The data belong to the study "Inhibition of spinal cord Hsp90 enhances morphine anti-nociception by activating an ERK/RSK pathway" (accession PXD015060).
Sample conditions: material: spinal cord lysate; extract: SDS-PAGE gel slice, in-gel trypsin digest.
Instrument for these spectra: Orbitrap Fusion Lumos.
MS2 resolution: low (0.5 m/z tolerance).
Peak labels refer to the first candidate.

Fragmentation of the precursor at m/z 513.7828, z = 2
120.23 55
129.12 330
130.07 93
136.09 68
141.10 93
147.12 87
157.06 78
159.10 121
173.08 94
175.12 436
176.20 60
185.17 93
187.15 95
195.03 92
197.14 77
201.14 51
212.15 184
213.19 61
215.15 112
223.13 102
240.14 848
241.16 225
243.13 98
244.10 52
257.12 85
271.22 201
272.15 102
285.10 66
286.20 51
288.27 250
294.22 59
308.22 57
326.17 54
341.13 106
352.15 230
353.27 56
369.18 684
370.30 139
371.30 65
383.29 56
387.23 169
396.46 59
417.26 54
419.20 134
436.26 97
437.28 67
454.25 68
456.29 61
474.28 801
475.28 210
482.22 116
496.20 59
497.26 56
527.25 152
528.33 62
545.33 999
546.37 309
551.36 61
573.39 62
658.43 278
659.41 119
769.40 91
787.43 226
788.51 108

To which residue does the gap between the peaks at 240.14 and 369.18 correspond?
That is a gap of 129.04, so it matches glutamate (E) (residue mass 129.04).

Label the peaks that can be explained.
y(1)-H2O 157.06; y(1) 175.12; a(2) 212.15; b(2)-NH3 223.13; b(2) 240.14; y(2)-NH3 271.22; y(2) 288.27; a(3) 341.13; b(3)-NH3 352.15; b(3)-NH3 M+1 353.27; b(3) 369.18; b(3) M+1 370.30; y(3) 387.23; a(4) 454.25; y(4)-H2O 456.29; y(4) 474.28; y(4) M+1 475.28; b(4) 482.22; y(5) 545.33; y(5) M+1 546.37; y(6) 658.43; y(6) M+1 659.41; y(7) 787.43; y(7) M+1 788.51

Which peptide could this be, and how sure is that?
[-17.0265]-QQELASVLR - 99%